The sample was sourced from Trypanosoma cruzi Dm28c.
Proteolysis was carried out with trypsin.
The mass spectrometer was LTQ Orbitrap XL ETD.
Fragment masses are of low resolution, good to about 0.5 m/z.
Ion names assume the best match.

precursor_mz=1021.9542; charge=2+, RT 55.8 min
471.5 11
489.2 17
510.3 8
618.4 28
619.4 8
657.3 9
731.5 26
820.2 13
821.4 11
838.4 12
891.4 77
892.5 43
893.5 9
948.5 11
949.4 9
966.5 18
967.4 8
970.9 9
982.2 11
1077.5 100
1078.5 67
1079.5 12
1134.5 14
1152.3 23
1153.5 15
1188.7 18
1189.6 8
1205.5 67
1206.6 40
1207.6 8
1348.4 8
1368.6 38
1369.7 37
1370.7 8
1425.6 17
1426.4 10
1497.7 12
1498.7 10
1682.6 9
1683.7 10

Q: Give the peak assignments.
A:
- 489.2: y4
- 618.4: y5 +E
- 731.5: y6 +I
- 891.4: y7 +C[Carbamidomethyl]
- 1077.5: y8 +W
- 1205.5: y9 +Q
- 1368.6: y10 +Y
- 1497.7: y11 +E
- 838.4: b7
- 966.5: b8 +Q
- 1152.3: b9 +W
- 1425.6: b11 +C[Carbamidomethyl]I
- 1682.6: b13 +EQ
- 1188.7: y9-NH3
- 657.3: b6-H2O
- 820.2: b7-H2O
- 948.5: b8-H2O
- 1134.5: b9-H2O
- 619.4: y5 13C
- 892.5: y7 13C
- 967.4: b8 13C
- 1078.5: y8 13C
- 1153.5: b9 13C
- 1189.6: y9-NH3 13C
- 1206.6: y9 13C
- 1369.7: y10 13C
- 1426.4: b11 13C
- 1498.7: y11 13C
- 1683.7: b13 13C

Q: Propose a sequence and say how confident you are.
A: GETEEEYQWC[Carbamidomethyl]IEQTLK (confidence 99%)

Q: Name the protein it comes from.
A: Adenosylhomocysteinase (TCDM_07587, V5B9M2), residues 101 to 116.

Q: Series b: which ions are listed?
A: b7, b8, b9, b11 and b13.

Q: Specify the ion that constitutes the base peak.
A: Ion y8 is the peak at m/z 1077.5: the last 8 residues (WCIEQTLK), charge 1+.